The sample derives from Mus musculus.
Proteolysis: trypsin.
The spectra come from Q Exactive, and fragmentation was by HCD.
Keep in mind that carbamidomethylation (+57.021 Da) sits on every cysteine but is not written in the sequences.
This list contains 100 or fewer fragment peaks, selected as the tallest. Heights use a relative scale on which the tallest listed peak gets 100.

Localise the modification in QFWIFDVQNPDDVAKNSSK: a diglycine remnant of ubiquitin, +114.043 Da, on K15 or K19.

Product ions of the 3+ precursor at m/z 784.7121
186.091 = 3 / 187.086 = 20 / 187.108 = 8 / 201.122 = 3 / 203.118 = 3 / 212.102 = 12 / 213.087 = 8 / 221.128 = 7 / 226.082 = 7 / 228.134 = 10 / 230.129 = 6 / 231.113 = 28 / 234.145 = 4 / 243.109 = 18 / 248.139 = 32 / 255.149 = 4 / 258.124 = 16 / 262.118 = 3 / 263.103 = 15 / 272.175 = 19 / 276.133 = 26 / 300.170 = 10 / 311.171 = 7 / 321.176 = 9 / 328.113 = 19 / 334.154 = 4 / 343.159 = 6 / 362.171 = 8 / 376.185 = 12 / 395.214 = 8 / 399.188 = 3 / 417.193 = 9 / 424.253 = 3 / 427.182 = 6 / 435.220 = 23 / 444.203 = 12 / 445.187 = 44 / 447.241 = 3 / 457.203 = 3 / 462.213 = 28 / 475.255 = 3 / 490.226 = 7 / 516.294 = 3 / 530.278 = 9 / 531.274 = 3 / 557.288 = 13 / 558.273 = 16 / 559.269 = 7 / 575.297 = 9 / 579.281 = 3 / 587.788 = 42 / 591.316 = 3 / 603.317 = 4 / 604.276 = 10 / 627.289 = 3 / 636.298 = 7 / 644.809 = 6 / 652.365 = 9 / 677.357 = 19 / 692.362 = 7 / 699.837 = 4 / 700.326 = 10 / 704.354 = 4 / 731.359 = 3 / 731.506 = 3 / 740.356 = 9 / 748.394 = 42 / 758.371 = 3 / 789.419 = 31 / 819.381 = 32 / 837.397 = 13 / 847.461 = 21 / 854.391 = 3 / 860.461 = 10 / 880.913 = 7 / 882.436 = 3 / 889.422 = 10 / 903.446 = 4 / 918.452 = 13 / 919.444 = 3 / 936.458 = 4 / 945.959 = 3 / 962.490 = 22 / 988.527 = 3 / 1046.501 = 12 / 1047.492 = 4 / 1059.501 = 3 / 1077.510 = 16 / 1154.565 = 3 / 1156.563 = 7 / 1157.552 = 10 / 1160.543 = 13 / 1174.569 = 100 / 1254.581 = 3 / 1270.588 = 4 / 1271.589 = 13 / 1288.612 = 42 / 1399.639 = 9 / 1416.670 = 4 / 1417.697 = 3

The peptide is QFWIFDVQNPDDVAK(+114.04)NSSK, with the modification on K15. y2 at 234.145 and y3 at 321.176 can be explained by K15 but not by K19.

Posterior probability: 99%
Labelled peaks: internal-NP at 212.102, internal-PD at 213.087, internal-VQ at 228.134, y2 at 234.145, internal-QN at 243.109, a2 at 248.139, b2-H2O at 258.124, internal-FD at 263.103, internal-WI-CO at 272.175, b2 at 276.133, internal-WI at 300.170, y3 at 321.176, internal-PDD at 328.113, internal-FW at 334.154, internal-DVQ at 343.159, internal-FDV at 362.171, internal-IFD at 376.185, internal-PDDV at 427.182, y4 at 435.220, b3-H2O at 444.203, b3-NH3 at 445.187, internal-FWI at 447.241, internal-DVQN at 457.203, b3 at 462.213, internal-IFDV at 475.255, internal-FDVQ at 490.226, b4-H2O at 557.288, b4-NH3 at 558.273, b4 at 575.297, y10-NH3 2+ at 579.281, y10 2+ at 587.788, y11-NH3 2+ at 636.298, y11 2+ at 644.809, y5 at 677.357, y12-H2O 2+ at 699.837, y12-NH3 2+ at 700.326, b5-H2O at 704.354, internal-PDDVAK(+114.04) at 740.356, y6 at 748.394, y13 2+ at 758.371, b6-H2O at 819.381, b6 at 837.397, y7 at 847.461, y15-NH3 2+ at 880.913, y15 2+ at 889.422, b7-H2O at 918.452, b7 at 936.458, y16 2+ at 945.959, y8 at 962.490, b8-H2O at 1046.501, b8-NH3 at 1047.492, y9-H2O at 1059.501, y9 at 1077.510, y10-H2O at 1156.563, y10-NH3 at 1157.552, b9-H2O at 1160.543, y10 at 1174.569, y11-NH3 at 1271.589, y11 at 1288.612, y12-NH3 at 1399.639, y12 at 1416.670